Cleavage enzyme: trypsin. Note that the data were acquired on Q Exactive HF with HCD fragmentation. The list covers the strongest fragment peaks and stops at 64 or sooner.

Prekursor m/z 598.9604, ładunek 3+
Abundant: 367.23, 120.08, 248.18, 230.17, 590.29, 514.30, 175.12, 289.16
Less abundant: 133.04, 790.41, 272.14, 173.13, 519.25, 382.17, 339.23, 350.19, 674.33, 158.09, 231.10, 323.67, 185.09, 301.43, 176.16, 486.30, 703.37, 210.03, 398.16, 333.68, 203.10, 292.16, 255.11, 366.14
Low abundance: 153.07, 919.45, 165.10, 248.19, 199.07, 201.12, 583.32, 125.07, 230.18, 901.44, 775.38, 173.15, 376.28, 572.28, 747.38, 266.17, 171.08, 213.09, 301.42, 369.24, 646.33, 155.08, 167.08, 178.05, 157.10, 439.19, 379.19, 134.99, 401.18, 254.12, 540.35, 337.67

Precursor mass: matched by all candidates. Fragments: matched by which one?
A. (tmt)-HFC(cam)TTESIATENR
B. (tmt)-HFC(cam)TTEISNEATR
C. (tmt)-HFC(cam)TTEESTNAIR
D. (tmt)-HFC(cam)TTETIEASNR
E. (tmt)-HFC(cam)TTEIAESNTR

A fits best.

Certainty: 99%
Labelled peaks: F immonium at 120.08 | C(cam) immonium at 133.04 | y1-NH3 at 158.09 | int SI-CO at 173.13 | y1 at 175.12 | int TT-H2O at 185.09 | int SI at 201.12 | int TT at 203.10 | int TE-H2O at 213.09 | tag ion at 230.17 | int TE at 231.10 | y2-NH3 at 272.14 | y2 at 289.16 | b3++ at 337.67 | a1 at 339.23 | b1 at 367.23 | b4-H2O++ at 379.19 | y3-NH3 at 401.18 | a2 at 486.30 | b2 at 514.30 | y4 at 519.25 | y5-H2O at 572.28 | y5 at 590.29 | a3 at 646.33 | b3 at 674.33 | y6 at 703.37 | a4 at 747.38 | b4 at 775.38 | y7 at 790.41 | y8-H2O at 901.44 | y8 at 919.45